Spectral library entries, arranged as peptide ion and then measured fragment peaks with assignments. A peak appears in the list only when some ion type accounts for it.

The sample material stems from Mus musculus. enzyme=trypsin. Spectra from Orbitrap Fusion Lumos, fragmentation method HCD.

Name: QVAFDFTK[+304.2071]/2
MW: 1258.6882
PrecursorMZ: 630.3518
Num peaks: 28
101.07 8 a(1)
120.08 76 Imm-F
171.11 4 int(VA)
191.12 14 int(AF-CO)
200.14 100 a(2)
210.12 24 b(2)-H2O
211.11 11 b(2)-NH3
219.11 12 int(AF)
228.13 44 b(2)
235.11 8 int(FD-CO)
263.10 22 int(FD)
281.16 33 b(3)-H2O
282.14 19 b(3)-NH3
299.17 34 b(3)
305.21 16 intact tag
334.14 37 int(AFD)
429.21 4 b(4)-NH3
446.24 4 b(4)
451.32 78 y(1)
543.26 21 b(5)-H2O
552.37 92 y(2)
621.35 10 precursor-H2O^2
681.42 4 y(3)-H2O
699.44 76 y(3)
796.45 6 y(4)-H2O
814.46 63 y(4)
961.53 36 y(5)
1032.57 41 y(6)
Assignment confidence: firm